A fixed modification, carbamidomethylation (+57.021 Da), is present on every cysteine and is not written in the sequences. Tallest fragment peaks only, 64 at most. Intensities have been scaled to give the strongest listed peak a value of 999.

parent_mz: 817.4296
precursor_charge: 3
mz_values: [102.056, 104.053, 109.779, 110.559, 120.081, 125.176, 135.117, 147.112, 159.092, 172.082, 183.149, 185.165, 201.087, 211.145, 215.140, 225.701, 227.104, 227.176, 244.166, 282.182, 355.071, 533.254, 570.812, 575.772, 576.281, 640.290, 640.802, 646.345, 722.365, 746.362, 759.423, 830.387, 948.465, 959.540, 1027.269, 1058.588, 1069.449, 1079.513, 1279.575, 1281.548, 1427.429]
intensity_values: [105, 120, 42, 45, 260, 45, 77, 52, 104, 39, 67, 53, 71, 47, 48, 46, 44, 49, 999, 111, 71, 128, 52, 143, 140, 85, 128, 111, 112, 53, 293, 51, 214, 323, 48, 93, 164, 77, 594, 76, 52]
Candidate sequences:
  PLPPETSPEMAEIVSLLLSSDPK (confidence 0.99)
PTMs: none
Calculated monoisotopic mass: 2449.2662 Da
Mass error: +0.3 ppm
Matched intensity: 63%
Cleavages seen: 11 of 22
Termini: one end was not made by the enzyme
Order taken from the database: P1-L2, P3-S7, P8-E9, A11-E12, I13-V14, S15-L16, S19-D21
Peak assignments: 147.11 (y1) | 244.17 (y2) | 533.25 (y5) | 646.35 (y6) | 759.42 (y7) | 959.54 (y9) | 211.15 (b2) | 722.37 (b7) | 948.47 (b9) | 1079.51 (b10) | 1279.58 (b12) | 183.15 (a2) | 201.09 (AE internal) | 227.10 (PE internal) | 227.18 (LL internal) | 102.06 (immonium E) | 104.05 (immonium M)

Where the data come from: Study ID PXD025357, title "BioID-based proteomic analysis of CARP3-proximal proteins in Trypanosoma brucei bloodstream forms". This sample is of Trypanosoma brucei origin. Protein digestion was performed with trypsin. Data were collected on Q Exactive. Peaks come from MaxQuant's processed lists, in which most multiply charged fragments are given as 1+.